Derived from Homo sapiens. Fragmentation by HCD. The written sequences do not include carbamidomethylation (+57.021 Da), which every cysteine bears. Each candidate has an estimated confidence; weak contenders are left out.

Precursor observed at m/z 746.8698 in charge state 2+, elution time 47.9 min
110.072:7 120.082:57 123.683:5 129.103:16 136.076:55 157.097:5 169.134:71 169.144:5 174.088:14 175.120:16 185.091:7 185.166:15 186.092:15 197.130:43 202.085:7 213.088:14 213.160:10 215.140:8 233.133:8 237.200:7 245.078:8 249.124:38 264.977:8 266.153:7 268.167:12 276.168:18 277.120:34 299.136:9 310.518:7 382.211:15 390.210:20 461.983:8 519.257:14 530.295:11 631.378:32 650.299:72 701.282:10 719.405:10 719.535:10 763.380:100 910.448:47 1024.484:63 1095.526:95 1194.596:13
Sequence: NSPVANFIMESQR
Est. probability: 99%
Mods: none
Precursor mass error: +7.4 ppm
Intensity explained: 65%
Protein's organism: Homo sapiens
Precursor neutral mass: 1491.725 Da
Residues whose order the peaks leave open: N1-S2, S11-Q12
Peak identities:
110.072 7 unknown
120.082 57 immonium F
123.683 5 unknown
129.103 16 unknown
136.076 55 unknown
157.097 5 SP-CO internal
169.134 71 PV-CO internal
169.144 5 unknown
174.088 14 a2
175.120 16 y1
185.091 7 SP internal
185.166 15 unknown
186.092 15 unknown
197.130 43 PV internal
202.085 7 b2
213.088 14 unknown
213.160 10 unknown
215.140 8 unknown
233.133 8 unknown
237.200 7 unknown
245.078 8 unknown
249.124 38 unknown
264.977 8 unknown
266.153 7 unknown
268.167 12 PVA internal
276.168 18 unknown
277.120 34 unknown
299.136 9 b3
310.518 7 unknown
382.211 15 PVAN internal
390.210 20 y3
461.983 8 unknown
519.257 14 y4
530.295 11 unknown
631.378 32 unknown
650.299 72 y5
701.282 10 unknown
719.405 10 unknown
719.535 10 unknown
763.380 100 y6
910.448 47 y7
1024.484 63 y8
1095.526 95 y9
1194.596 13 y10